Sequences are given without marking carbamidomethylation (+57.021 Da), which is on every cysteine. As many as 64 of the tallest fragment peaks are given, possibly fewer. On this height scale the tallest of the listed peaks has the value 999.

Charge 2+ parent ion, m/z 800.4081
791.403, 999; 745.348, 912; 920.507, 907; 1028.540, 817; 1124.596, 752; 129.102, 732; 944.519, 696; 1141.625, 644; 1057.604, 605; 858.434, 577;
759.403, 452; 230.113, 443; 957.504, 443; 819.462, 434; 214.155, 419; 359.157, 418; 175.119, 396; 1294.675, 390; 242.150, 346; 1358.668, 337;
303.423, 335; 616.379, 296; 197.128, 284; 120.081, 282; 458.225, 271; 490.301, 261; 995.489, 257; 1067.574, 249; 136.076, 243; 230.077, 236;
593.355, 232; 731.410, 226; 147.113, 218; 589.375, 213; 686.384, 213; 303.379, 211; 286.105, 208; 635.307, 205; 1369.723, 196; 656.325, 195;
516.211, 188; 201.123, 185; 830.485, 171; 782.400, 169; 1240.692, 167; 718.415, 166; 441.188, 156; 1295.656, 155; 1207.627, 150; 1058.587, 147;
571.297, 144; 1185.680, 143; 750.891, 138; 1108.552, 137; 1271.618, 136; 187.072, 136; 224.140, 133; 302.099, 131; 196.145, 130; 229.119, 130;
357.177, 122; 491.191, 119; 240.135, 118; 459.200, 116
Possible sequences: {"QLSM[Oxidation]GFTTEVTLTR": "99%"}
Mods: oxidation on M4
Molecular formula: C68H114N18O24S
Precursor mass error: +2.6 ppm
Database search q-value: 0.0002
Peak annotations: immonium F (120.081), y1 (175.119), a2 (214.155), b2-18 (224.140), b2 (242.150), y4 (490.301), b5-17 (516.211), y5 (589.375), y6 (718.415), precursor-18^2 (791.403), y7 (819.462), y8 (920.507), y9 (1067.574), y10 (1124.596), y11-64 (1207.627), y11 (1271.618), y12-64 (1294.675), y12 (1358.668)

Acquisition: The enzyme used for digestion was trypsin. Fragmentation: HCD.